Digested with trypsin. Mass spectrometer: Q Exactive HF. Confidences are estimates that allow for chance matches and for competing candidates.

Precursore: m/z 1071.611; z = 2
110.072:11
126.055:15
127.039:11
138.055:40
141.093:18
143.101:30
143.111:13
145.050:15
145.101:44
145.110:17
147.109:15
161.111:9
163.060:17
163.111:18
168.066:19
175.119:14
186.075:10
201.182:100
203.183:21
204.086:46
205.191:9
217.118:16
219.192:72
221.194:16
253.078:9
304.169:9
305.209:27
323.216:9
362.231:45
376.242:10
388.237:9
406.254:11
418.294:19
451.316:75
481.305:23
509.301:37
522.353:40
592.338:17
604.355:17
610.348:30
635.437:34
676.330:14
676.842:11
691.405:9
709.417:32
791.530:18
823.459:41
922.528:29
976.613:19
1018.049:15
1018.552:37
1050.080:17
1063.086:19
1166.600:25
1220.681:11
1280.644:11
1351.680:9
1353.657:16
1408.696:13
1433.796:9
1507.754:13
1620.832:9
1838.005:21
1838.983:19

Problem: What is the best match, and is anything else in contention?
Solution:
#1 [iTRAQ8plex]-GFTVNVEDNAGVLAK[iTRAQ8plex] 0.99

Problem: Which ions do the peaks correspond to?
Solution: {"y1": 451.316, "y2": 522.353, "y3": 635.437, "y5": 791.530, "y7": 976.613, "y9": 1220.681, "y11": 1433.796, "b1": 362.231, "b2": 509.301, "b3": 610.348, "b4": 709.417, "b5": 823.459, "b6": 922.528, "b8": 1166.600, "b9": 1280.644, "b10": 1351.680, "b11": 1408.696, "b12": 1507.754, "b13": 1620.832, "b3-H2O": 592.338, "b4-H2O": 691.405, "a2": 481.305, "precursor-NH3++": 1063.086}

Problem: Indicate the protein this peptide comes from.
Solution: NAD(P) transhydrogenase, mitochondrial (C7M84_023455, A0A3R7QM12), residues 92 to 106; number of other genes with the same peptide: 1.

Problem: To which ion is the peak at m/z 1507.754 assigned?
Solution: The ion b12 accounts for m/z 1507.754: the first 12 residues (GFTVNVEDNAGV), charge 1+.

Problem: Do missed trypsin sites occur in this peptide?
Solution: Missed cleavages: none.